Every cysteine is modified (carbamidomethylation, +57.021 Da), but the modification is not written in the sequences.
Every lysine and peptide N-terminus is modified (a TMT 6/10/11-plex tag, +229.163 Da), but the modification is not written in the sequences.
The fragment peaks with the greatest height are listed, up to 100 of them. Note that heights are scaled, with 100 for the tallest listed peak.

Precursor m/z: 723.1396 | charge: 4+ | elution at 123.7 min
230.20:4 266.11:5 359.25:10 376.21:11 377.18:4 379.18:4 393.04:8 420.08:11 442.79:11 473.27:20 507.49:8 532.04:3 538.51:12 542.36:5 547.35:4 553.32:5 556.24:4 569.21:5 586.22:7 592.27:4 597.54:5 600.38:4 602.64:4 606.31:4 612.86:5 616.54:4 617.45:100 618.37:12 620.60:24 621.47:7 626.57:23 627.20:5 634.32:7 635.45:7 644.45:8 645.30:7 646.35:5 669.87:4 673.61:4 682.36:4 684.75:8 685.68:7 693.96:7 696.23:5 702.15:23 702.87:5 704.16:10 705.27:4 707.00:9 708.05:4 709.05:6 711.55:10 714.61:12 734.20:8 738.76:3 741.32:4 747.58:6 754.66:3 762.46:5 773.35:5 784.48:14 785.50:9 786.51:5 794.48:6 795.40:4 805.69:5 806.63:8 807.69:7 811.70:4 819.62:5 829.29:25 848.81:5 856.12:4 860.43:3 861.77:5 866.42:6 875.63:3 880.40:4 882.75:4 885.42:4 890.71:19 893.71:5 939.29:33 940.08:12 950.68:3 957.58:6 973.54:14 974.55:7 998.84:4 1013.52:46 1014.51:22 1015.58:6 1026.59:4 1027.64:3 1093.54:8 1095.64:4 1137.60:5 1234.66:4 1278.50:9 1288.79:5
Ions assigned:
600.38,y5
784.48,y7 +PS
393.04,y7^2+
617.45,y12^2+
806.63,y16^2+
890.71,y18^2+ +PA
939.29,y19^2+ +P
553.32,b3 +EPP
442.79,b6^2+ +PAY
1013.52,b7 +E
829.29,b14^2+
359.25,y3 or b1
785.50,y7 M+1
1014.51,b7 M+1
Top candidate: EPPPAYEPPAPAPLPPPSAPSLQPSR
Posterior probability: 90%
PTMs: only the fixed ones
Intensity explained: 36%
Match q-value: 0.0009

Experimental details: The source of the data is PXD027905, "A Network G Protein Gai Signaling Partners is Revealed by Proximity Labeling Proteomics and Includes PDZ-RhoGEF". The biological material was derived from Homo sapiens. For digestion, trypsin was used. Spectra from Orbitrap Fusion, fragmentation method CID. The fragment scans are low resolution (about ±0.5 m/z).